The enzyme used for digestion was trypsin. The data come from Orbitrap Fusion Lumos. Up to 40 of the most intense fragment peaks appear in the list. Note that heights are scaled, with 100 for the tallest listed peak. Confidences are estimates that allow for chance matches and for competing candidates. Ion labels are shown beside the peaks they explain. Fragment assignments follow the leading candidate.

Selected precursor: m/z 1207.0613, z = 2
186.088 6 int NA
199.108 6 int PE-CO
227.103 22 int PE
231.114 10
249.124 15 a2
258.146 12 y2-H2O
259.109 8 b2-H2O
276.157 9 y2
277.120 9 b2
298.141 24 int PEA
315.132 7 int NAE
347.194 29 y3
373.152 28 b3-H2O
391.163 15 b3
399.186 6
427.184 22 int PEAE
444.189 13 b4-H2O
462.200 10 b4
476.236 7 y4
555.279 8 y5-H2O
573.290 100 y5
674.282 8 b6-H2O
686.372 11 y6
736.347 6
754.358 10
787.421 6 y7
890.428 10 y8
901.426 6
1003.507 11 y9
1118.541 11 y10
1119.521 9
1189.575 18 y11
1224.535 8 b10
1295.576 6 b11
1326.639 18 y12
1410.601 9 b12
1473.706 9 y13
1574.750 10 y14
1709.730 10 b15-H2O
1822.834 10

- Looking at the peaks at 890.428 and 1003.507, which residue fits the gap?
  Measured gap 113.079 versus residue mass 113.084: a match to leucine or isoleucine (L/I).

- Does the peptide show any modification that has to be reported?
  Nope.

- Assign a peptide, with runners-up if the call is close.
  EFNAETFTFHADLCTLPEAEK
Chance of being right: 99%

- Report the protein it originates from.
  Albumin (ALB, A0A6J2DJK1), residues 525 to 545.

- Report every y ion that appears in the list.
  y2, y3, y4, y5, y6, y7, y8, y9, y10, y11, y12, y13 and y14.

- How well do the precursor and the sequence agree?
  Theoretical m/z = 1207.0545, thus error = +5.7 ppm.

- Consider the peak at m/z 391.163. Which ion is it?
  Peak m/z 391.163 -> b3: the first 3 residues (EFN), charge 1+.